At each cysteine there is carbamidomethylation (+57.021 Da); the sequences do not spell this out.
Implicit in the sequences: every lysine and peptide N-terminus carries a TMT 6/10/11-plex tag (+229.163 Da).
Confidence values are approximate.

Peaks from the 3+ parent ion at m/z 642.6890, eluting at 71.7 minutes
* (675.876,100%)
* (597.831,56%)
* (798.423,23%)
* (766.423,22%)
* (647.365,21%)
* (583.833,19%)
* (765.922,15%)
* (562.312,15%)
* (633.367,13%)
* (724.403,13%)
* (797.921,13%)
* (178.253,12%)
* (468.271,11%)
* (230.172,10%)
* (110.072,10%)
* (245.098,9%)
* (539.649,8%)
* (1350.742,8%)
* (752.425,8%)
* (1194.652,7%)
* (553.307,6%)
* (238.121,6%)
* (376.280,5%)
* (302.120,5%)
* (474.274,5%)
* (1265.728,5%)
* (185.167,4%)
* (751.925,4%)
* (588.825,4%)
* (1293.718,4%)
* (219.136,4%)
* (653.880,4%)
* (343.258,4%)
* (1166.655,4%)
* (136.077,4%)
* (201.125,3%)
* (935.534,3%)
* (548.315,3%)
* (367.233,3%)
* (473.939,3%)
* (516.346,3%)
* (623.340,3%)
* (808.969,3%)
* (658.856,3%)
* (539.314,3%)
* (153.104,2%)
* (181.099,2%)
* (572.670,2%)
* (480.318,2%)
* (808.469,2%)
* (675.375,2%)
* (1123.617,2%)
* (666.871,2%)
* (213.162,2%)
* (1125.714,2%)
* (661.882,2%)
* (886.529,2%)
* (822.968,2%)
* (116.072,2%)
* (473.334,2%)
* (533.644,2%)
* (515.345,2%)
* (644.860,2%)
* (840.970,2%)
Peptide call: IHRPSDTSAVGPM(+15.99)LVT (0.95)
Modified residues: oxidation on M13
Precursor error: +10.8 ppm
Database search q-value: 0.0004
From protein: Urocanate reductase (Dhaf_4309, B8FUP4)
Protein positions: 161-176
Species: Desulfitobacterium hafniense
Measured neutral mass: 1925.045 Da
Specificity: one end was not made by the enzyme
Residues the ladder does not order: R3-D6, T7-S8, V15-T16
Fragment ions:
675.876,b11^2+
597.831,b9^2+
798.423,b13^2+ iso1
647.365,b10^2+
562.312,b8^2+
724.403,b12^2+
797.921,b13^2+
468.271,b6^2+
230.172,cleaved tag
110.072,immonium H
245.098,int PM(+15.99)
1350.742,b11
1194.652,b9
553.307,b8-H2O^2+
302.120,int GPM(+15.99)
1265.728,a10
185.167,int LV-CO
588.825,b9-H2O^2+
1293.718,b10
219.136,y2
343.258,b1
1166.655,a9
201.125,y2-H2O
935.534,b6
480.318,b2
1123.617,b8
666.871,b11-H2O^2+
213.162,int LV

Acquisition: organism=Desulfitobacterium hafniense DCB-2. Conditions of this sample: strain: DCB-2; material: cells; extract: OFF-Gel peptide fraction; fraction: 09. Proteins were subjected to digestion with trypsin. Tandem mass spectra were obtained on Orbitrap Fusion Lumos by means of HCD fragmentation.